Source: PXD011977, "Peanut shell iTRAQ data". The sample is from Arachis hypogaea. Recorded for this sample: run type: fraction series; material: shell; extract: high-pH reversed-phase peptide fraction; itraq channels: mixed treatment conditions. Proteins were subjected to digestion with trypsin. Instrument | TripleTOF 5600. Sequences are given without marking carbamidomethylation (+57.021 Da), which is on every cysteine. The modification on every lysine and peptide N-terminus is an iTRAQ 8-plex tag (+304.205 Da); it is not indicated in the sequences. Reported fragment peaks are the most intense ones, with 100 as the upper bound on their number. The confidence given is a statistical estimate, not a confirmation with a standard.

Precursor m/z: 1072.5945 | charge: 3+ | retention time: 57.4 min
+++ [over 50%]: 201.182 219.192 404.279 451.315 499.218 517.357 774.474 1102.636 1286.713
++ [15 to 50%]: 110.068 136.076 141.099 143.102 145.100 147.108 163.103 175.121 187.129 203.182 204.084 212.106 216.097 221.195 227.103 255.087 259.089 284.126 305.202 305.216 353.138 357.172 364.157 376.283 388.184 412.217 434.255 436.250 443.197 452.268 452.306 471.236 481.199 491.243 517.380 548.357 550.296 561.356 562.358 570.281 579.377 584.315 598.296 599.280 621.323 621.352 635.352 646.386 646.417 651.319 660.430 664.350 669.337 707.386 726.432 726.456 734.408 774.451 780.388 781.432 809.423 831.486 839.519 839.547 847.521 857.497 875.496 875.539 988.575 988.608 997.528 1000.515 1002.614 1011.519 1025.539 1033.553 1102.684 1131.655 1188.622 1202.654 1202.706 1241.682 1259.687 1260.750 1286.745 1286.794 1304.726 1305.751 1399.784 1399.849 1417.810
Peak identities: {"404.279": "b1", "451.315": "y1", "1286.713": "b9-H2O", "774.474": "b4", "517.357": "b2", "1102.636": "b7", "646.417": "b3", "875.496": "b5", "988.608": "b6", "1417.810": "b10", "1399.784": "b10-H2O", "1304.726": "b9", "857.497": "b5-H2O", "726.456": "y3", "136.076": "imm(Y)", "839.519": "y4", "376.283": "a1", "579.377": "y2", "562.358": "y2-NH3"}
Interpretation: VIEQTLNTTIPEGSQVAQYLFQK
ID confidence: confident
Modified residues: only the fixed ones; Molecular formula: C131[13C]14H235N35[15N]2O44; Share of listed intensity explained: 28%; Protein match: CoA carboxyltransferase N-terminal domain-containing protein (Ahy_B05g077376, A0A444Z4W4); Position in protein: 21-43; Species: Arachis hypogaea; Observed mass: 3214.762 Da; Order not shown by the fragments: P11-Y19